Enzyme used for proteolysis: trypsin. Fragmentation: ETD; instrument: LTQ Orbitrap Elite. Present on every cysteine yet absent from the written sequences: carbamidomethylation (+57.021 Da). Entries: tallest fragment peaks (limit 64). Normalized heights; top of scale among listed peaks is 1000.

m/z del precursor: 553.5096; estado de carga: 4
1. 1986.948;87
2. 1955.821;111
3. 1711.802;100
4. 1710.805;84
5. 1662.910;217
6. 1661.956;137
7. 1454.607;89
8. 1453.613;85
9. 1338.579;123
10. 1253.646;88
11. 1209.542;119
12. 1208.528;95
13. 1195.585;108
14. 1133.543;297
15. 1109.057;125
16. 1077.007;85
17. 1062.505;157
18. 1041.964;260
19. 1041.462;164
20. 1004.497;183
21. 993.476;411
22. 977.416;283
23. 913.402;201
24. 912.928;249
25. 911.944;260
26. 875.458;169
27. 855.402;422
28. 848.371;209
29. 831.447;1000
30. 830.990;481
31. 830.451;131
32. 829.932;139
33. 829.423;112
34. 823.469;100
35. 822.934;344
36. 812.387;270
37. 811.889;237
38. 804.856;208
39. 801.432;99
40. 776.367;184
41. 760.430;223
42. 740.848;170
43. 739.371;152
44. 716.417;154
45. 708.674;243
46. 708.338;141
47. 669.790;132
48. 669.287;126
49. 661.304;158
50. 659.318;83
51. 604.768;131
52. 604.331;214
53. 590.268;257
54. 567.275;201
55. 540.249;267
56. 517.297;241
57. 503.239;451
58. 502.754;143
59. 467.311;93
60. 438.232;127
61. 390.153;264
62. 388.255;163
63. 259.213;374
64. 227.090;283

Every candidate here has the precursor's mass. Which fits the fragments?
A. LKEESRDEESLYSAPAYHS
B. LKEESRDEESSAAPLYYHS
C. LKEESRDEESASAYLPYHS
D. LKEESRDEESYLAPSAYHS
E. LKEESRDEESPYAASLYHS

The answer is E. Matched ions (c and z): 24 for A, 24 for B, 24 for C, 24 for D and 32 for E.

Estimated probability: 0.99
Fragment matches:
227.09  z2
259.21  c2
388.26  c3
390.15  z3
438.23  c7^2
502.75  c8^2
503.24  z4
517.30  c4
540.25  z10^2
567.28  c9^2
590.27  z5
604.33  c5
604.77  z11^2
659.32  c11^2
661.30  z6
669.29  z12^2
669.79  z12^2 13C
708.34  c18^3
708.67  c18^3 13C
740.85  c12^2
760.43  c6
776.37  c13^2
804.86  z14^2
811.89  c14^2
812.39  c14^2 13C
848.37  z15^2
855.40  c15^2
875.46  c7
911.94  c16^2
977.42  z17^2
993.48  c17^2
1004.50  c8
1041.46  z18^2
1041.96  z18^2 13C
1133.54  c9
1208.53  z11
1209.54  z11+H
1338.58  z12+H
1453.61  z13+H
1454.61  z13+H 13C